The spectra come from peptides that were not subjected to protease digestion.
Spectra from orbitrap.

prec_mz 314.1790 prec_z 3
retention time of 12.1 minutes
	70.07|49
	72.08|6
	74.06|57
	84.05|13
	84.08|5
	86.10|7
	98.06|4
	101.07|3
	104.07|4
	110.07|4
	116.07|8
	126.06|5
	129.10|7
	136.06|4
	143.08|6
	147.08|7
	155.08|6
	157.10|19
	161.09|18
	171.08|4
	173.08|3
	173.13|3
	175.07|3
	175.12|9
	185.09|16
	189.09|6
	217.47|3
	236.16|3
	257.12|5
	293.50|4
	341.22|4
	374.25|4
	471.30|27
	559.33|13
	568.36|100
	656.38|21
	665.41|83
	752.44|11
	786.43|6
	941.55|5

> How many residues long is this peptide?
A total of 9 residues.

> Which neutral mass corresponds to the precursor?
Applying (m/z − 1.00728) × 3 yields 939.515 Da.

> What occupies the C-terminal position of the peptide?
Arginine, symbol R.

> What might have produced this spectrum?
1. TSSPPPKAR | very strong

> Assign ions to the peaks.
m/z 568.36: y5
m/z 665.41: y6
m/z 74.06: a1
m/z 70.07: immonium P
m/z 471.30: y4
m/z 157.10: SP-CO internal
m/z 161.09: a2
m/z 185.09: SP internal
m/z 752.44: y7
m/z 175.12: y1
m/z 147.08: SS-CO internal
m/z 189.09: b2
m/z 84.08: immonium K-NH3
m/z 374.25: y3
m/z 171.08: b2-H2O
m/z 236.16: y4 2+
m/z 175.07: SS internal

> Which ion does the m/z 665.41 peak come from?
m/z 665.41: y6, the last 6 residues (PPPKAR), charge 1+.

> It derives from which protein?
UAP56-interacting factor (FYTTD1, Q96QD9), residues 14 to 22.

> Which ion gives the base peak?
mz=568.36; ion=y5; description=the last 5 residues (PPKAR), charge 1+